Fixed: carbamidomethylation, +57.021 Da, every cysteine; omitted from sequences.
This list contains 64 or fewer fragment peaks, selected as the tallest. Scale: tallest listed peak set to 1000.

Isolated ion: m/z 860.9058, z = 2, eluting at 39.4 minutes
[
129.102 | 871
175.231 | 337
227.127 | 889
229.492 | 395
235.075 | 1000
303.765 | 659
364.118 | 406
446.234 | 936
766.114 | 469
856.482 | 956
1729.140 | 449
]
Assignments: y5 at 446.23, y9 at 856.48, b2 +M[Oxidation]S at 235.08, b3 +E at 364.12, y1-H2O at 129.10
ID: M[Oxidation]SESLDADPTLVGGGQK
Conf.: 0.90
Monoisotopic mass: 1719.7985 Da
Intensity explained: 57%
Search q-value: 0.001
Source protein: Ras-related protein Rab-3 (Rab3, P25228)
Residues: 186-202
Residues whose order the peaks leave open: M1-S2, S4-D8, P9-V12, G13-K17

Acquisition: The material is from Drosophila melanogaster. Conditions of this sample: extract: affinity pull-down. The proteins were cleaved with trypsin. The mass spectrometer used was Q Exactive, with HCD as the fragmentation method.